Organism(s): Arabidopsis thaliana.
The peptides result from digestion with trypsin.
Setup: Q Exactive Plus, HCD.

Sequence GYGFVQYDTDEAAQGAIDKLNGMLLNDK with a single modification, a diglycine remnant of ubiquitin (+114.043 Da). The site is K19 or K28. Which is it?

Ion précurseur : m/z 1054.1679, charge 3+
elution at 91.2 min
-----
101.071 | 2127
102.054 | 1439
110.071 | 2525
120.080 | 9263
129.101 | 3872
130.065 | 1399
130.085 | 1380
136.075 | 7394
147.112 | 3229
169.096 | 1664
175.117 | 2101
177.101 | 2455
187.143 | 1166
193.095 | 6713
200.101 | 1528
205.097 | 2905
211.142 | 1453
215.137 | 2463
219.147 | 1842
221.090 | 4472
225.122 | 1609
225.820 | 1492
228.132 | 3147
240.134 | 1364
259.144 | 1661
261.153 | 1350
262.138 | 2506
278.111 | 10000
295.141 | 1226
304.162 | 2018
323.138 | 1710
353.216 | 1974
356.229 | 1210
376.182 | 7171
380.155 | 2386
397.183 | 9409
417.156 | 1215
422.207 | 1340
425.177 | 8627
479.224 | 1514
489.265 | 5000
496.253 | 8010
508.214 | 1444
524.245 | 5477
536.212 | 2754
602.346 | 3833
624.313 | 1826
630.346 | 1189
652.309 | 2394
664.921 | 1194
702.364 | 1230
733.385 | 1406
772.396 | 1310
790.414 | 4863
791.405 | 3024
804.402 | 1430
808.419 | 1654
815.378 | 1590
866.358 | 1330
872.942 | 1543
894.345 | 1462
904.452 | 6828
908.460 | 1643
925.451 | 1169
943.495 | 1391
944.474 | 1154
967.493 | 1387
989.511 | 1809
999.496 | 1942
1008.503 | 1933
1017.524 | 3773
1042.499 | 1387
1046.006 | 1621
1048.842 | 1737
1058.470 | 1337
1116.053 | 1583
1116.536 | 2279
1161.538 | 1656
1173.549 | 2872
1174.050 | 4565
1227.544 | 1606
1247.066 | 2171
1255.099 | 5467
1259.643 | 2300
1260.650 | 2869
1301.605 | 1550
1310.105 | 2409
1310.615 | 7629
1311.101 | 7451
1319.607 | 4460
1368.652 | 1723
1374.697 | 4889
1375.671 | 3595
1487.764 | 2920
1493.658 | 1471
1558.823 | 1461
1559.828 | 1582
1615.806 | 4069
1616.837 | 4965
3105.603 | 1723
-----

What is seen for y4+ at 489.265, y5+ at 602.346 and y7+ at 790.414 fits K19 and does not fit K28. The modification lies on K19, hence GYGFVQYDTDEAAQGAIDK[+114.0429]LNGMLLNDK.

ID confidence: 99%
Peak identities: b3+ (278.11); a4+ (397.18); imm. F (120.08); b4+ (425.18); a5+ (496.25); y23-NH3++ (1310.62); imm. Y (136.08); y3+ (376.18); y8+ (904.45); a2+ (193.10); b5+ (524.25); y22++ (1255.10); y4+ (489.27); y11+ (1374.70); y7+ (790.41); y21++ iso1 (1174.05); b2+ (221.09); y14+ (1615.81); y1-H2O+ (129.10); y5+ (602.35); y9+ (1017.52); y1+ (147.11); VQ internal (228.13); y12+ (1487.76); GF internal (205.10); y21++ (1173.55); y2+ (262.14); GF-CO internal (177.10); y23-H2O++ (1310.11); b6+ (652.31); imm. Q (101.07); GFV internal (304.16); y18-NH3++ (999.50); a6+ (624.31); y24++ (1368.65); y14++ (808.42); b7+ (815.38); y20++ (1116.05); y13+ iso1 (1559.83); AQ internal (200.10); y13+ (1558.82); imm. E (102.05); y6+ (733.39); y17++ (943.50); y1-NH3+ (130.09); y7-H2O+ (772.40); TDEA internal (417.16); K[+114.0429]L internal (356.23); y10++ (630.35)